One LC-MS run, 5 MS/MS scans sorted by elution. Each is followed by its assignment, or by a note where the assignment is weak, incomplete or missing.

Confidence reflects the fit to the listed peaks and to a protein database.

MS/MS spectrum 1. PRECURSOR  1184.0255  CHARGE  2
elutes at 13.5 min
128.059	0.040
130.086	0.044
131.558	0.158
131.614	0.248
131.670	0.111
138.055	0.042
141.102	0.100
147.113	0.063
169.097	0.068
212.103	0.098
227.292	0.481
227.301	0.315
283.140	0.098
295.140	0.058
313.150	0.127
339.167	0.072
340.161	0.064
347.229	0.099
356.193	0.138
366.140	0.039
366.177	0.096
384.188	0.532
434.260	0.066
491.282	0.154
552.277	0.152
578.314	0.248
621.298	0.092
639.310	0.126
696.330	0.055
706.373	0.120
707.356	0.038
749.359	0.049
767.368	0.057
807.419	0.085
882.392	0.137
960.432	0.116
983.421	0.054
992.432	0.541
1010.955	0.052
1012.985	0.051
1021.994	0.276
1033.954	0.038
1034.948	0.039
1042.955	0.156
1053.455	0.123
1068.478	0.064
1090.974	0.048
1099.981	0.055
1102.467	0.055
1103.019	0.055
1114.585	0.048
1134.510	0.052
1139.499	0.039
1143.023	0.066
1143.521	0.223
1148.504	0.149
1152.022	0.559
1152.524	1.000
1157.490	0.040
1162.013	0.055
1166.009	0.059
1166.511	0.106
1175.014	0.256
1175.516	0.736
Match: APNTPASGAN(deam)GDGSM(ox)SQTQSGSTVK (prob. 0.90); else APNTPASGANGDGSM(ox)SQ(deam)TQSGSTVK (prob. 0.10)
Annotation (top candidate):
y11-NH3 1152.524
parent-NH3^2+ 1175.516
parent-CH4SO^2+ 1152.022
y21^2+ 992.432
b4 384.188
parent-H2O^2+ 1175.014
y6 578.314
y22^2+ 1042.955
y5 491.282
b6 552.277
y24^2+ 1148.504
a4 356.193
b10 882.392
internal-PNT 313.150
b7 639.310
y7 706.373
y21-CH4SO^2+ 960.432
a2 141.102
y3 347.229
internal-PN 212.103
b3 283.140
b4-H2O 366.177
b7-H2O 621.298
y8 807.419
b2 169.097
y4 434.260
y1 147.113
internal-PNT-H2O 295.140
b9 767.368
y23^2+ 1099.981
b8 696.330
y21-H2O^2+ 983.421
y22-CH4SO^2+ 1010.955
b9-H2O 749.359
y23-H2O^2+ 1090.974
y1-NH3 130.086
y24-H2O^2+ 1139.499
y22-H2O^2+ 1033.954

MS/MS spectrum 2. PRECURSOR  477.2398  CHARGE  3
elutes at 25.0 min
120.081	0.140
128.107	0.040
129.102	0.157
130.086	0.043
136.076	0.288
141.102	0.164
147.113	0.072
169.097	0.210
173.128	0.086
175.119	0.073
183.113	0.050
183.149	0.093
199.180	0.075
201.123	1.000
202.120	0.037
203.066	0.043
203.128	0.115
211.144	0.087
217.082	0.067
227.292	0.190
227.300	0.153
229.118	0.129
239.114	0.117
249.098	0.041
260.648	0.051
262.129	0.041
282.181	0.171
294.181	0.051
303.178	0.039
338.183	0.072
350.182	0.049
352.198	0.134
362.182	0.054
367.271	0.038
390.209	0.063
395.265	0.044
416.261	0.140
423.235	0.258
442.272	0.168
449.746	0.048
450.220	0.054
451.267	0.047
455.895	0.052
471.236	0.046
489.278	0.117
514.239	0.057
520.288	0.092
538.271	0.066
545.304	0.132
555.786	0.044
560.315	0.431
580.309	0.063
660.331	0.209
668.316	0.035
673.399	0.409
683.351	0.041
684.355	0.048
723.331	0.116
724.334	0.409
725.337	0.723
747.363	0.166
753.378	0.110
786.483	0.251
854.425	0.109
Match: THLAPYSDELRQ (prob. 0.99)
Annotation:
imm. Y 136.076
b4 423.235
y5 660.331
y6 747.363
y3 416.261
b3 352.198
y4 545.304
b2 239.114
b5 520.288
b5^2+ 260.648
parent-H2O^3+ 471.236
b6 683.351
y2 303.178

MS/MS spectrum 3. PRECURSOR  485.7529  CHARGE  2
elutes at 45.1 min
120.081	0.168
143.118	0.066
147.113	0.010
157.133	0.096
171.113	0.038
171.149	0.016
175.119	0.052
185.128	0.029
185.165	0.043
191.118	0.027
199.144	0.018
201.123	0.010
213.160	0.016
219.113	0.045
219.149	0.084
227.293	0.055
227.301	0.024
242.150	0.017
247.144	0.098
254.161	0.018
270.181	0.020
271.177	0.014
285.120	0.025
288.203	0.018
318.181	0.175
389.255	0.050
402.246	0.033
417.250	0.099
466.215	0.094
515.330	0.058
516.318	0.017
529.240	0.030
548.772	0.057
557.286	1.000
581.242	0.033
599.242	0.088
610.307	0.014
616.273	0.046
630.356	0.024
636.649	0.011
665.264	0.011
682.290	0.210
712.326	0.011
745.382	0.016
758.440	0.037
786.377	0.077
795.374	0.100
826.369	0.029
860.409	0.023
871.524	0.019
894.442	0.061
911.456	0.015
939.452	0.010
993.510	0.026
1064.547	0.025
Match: ALGISPFHE (prob. 0.75)
Annotation:
imm. F 120.081
a2 157.133
y7 786.377
y5 616.273
y4 529.240
b2 185.128
y2 285.120
b3 242.150

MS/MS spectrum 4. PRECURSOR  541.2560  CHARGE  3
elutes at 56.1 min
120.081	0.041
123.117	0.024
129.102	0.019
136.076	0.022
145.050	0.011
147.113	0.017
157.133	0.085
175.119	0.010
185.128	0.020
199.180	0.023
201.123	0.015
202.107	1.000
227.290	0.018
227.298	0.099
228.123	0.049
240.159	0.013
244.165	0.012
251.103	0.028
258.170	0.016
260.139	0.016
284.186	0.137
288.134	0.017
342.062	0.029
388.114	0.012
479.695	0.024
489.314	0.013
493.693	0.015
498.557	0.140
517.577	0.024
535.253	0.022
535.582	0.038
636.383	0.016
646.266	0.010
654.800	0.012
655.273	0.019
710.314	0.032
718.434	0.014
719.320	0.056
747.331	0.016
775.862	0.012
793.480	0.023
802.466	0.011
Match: AIEDYINEFSVRK, carrying a calcium ion in place of two protons (+37.947 Da) at an undetermined site (prob. 0.75)
Annotation:
a2 157.133
y11^2+ 719.320
imm. F 120.081
parent-NH3^3+ 535.582
y11-H2O^2+ 710.314
y12^3+ 517.577
imm. Y 136.076
parent-H2O^3+ 535.253
b2 185.128
y1-H2O 129.102
y1 147.113
y5 636.383
y4 489.314
y10^2+ 654.800
y12^2+ 775.862

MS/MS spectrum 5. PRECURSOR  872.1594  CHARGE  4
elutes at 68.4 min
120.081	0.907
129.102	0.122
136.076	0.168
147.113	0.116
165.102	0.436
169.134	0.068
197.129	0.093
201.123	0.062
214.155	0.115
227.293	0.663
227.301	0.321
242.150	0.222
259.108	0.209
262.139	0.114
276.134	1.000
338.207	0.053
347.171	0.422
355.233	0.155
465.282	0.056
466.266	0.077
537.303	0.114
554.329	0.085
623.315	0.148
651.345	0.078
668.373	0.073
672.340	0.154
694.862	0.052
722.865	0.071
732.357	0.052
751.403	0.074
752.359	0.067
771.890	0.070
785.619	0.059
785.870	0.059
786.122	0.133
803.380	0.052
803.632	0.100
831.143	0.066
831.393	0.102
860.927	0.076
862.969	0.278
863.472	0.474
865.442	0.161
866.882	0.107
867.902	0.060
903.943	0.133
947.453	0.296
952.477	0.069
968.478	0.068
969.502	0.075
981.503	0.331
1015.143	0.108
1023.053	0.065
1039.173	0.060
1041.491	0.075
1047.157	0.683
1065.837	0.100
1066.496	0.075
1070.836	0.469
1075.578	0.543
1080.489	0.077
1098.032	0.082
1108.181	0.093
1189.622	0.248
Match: FQAPSDYRYYPYQSFQTPQHPSFLFQDK (prob. 0.90)
Annotation:
b2 276.134
imm. F 120.081
y25^3+ 1047.157
y26^3+ 1070.836
b3 347.171
y8 981.503
y22^3+ 947.453
b2-NH3 259.108
imm. Y 136.076
y11^2+ 672.340
y25^4+ M+2 786.122
y15^2+ 903.943
y1-H2O 129.102
y1 147.113
y2 262.139
y26^4+ M+1 803.632
y18^2+ 1098.032
y12^2+ 722.865
parent-NH3^4+ 867.902
y25^4+ M+1 785.870
y25^4+ 785.619
y18^3+ 732.357
y26^4+ 803.380

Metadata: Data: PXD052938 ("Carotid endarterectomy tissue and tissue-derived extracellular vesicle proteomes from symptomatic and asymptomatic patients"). The analysed material came from Homo sapiens. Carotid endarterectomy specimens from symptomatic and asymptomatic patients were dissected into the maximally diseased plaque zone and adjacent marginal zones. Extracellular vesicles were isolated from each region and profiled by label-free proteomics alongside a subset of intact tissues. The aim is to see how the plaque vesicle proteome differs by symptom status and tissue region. Tissue was pulverised and extracted in RIPA buffer. EVs were isolated by collagenase digestion, size exclusion chromatography and density gradient ultracentrifugation. Digestion used the PreOmics iST kit (Lys-C/trypsin). Label-free LC-MS/MS was run on an Orbitrap Exploris 480. Protease used: trypsin. Note that the data were acquired on Orbitrap Exploris 480 with HCD fragmentation.